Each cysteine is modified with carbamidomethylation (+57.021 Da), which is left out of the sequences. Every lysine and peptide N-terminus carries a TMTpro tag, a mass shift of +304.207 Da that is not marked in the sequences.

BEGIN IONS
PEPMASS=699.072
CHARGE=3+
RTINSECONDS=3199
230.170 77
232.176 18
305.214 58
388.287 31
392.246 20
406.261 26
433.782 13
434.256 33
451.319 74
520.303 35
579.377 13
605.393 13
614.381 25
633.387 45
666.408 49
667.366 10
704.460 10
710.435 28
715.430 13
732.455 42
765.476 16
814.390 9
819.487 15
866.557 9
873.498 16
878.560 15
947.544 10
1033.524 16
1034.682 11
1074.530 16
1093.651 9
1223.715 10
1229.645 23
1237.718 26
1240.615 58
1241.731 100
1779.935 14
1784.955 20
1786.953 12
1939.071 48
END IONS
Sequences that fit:
1. EKPVCGTTYK: 99%
PTMs: only the fixed ones | Explained intensity: 28% | Bond coverage: 7 of 9 | Measured neutral mass: 2094.194 Da | Order not fixed by the main ion series: P3-V4, G6-T7
Peak labels:
whole tag 305.214
a_1 406.261
b_2 2+ 433.782
b_1 434.256
y_1 451.319
y_2 614.381
y_3 715.430
b_2 866.557
y_5 873.498
y_6 1033.524
y_8 1229.645
Probably mixed in: SQLVSQK (2+), giving b_2 520.303, y_2 579.377, b_3 633.387, y_3 666.408, b_4 732.455, y_4 765.476, b_5 819.487, y_5 878.560, b_6 947.544

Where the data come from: Biological source: Mus musculus. Experimental condition: material: chondrocytes; extract: total protein (unenriched); fraction: 11. Proteins were proteolysed with trypsin. Source instrument: Orbitrap Fusion Lumos.